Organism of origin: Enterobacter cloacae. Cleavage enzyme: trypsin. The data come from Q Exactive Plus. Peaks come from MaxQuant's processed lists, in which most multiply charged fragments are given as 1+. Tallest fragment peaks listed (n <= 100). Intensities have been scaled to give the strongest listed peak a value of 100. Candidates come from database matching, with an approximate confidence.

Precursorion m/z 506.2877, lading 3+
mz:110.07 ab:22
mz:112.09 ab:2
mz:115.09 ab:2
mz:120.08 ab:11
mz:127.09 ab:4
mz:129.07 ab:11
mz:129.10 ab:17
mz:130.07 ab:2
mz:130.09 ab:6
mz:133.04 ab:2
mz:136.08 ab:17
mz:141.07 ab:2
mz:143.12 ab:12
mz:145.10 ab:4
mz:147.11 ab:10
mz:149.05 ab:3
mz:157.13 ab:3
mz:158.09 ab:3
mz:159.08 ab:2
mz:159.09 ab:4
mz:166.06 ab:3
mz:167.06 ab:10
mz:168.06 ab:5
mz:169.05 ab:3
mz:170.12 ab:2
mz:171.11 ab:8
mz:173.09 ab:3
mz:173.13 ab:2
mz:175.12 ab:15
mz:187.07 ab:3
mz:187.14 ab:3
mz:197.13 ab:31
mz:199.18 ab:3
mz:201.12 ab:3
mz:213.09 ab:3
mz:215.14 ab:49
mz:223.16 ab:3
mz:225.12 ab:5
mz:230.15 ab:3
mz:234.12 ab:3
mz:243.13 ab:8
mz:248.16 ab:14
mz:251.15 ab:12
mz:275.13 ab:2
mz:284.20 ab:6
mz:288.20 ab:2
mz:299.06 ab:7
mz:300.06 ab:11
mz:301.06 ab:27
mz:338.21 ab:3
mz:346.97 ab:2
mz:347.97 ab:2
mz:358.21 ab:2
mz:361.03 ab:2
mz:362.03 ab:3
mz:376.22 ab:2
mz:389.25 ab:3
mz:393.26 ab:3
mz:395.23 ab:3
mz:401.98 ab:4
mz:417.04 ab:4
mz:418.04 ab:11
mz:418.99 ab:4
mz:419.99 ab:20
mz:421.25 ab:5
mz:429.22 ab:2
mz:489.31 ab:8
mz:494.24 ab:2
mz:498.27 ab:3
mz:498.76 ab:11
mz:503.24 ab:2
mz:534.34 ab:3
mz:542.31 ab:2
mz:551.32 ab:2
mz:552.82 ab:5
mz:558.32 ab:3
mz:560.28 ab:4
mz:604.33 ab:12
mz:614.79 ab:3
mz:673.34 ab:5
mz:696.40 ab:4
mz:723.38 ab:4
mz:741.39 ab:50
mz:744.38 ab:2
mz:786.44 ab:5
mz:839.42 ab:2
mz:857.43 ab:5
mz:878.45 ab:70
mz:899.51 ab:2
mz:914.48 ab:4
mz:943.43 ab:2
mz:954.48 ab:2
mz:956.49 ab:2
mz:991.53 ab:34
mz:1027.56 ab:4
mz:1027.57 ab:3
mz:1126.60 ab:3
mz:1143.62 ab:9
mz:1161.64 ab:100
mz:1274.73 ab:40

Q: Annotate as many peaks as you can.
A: 147.11: y1 +K, 248.16: y2 +T, 376.22: y3 +Q, 489.31: y4 +L, 604.33: y5 +D, 741.39: y6 +H, 878.45: y7 +H, 991.53: y8 +L, 552.82: y9++ +I, 1161.64: y10 +G, 1274.73: y11 +I, 243.13: b2 +EI, 129.10: y1-H2O, 130.09: y1-NH3, 230.15: y2-H2O, 358.21: y3-H2O, 723.38: y6-H2O, 225.12: b2-H2O, 338.21: b3-H2O, 395.23: b4-H2O, 215.14: a2, 143.12: int. IG-CO, 171.11: int. IG, 223.16: int. LH-CO, 251.15: int. LH, 275.13: int. HH, 284.20: int. IIG, 421.25: int. GILH, 494.24: int. HDLQ, 503.24: int. LHHD, 110.07: immonium H

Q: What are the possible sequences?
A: EIIGILHHDLQTK, almost certain

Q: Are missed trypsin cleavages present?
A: No.

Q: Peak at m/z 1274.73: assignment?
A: The peak at m/z 1274.73 is assigned to y11, which represents the last 11 residues (IGILHHDLQTK), charge 1+.